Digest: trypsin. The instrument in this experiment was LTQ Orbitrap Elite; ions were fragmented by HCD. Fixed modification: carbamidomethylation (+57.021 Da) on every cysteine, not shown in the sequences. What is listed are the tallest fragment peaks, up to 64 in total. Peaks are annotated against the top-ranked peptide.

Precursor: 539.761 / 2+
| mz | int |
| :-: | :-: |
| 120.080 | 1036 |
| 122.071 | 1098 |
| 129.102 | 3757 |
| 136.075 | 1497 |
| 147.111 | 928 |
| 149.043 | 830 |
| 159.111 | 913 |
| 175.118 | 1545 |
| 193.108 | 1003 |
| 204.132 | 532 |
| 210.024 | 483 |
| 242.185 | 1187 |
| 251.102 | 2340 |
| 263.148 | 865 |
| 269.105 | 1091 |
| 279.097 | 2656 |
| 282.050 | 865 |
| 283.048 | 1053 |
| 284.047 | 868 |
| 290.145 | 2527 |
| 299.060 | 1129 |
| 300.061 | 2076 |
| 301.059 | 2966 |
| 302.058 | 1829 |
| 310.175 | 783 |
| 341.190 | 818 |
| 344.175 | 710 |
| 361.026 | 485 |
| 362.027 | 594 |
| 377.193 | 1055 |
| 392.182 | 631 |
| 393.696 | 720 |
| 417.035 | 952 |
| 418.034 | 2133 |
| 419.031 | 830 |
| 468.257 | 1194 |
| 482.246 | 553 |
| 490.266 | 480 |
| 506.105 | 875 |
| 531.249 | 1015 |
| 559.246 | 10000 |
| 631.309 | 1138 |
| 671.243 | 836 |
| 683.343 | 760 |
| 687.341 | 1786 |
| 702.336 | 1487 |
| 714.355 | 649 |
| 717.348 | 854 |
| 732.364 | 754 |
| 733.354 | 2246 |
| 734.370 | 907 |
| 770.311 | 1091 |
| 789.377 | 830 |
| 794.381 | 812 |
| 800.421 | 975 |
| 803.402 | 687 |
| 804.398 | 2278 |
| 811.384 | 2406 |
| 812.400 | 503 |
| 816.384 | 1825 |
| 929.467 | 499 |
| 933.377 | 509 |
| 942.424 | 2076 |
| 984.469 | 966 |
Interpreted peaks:
mz,ion
175.12,y(1)
290.15,y(2)
559.25,y(5)
687.34,y(6)
344.18,y(6)++
800.42,y(7)
482.25,y(8)++
279.10,b(2)
392.18,b(3)
789.38,b(7)
251.10,a(2)
531.25,p-NH3++
136.08,imm(Y)
Interpretation: DYLKPGDDR (0.99)
Neutral mass: 1077.507 Da
Residues whose order the peaks leave open: P5-D7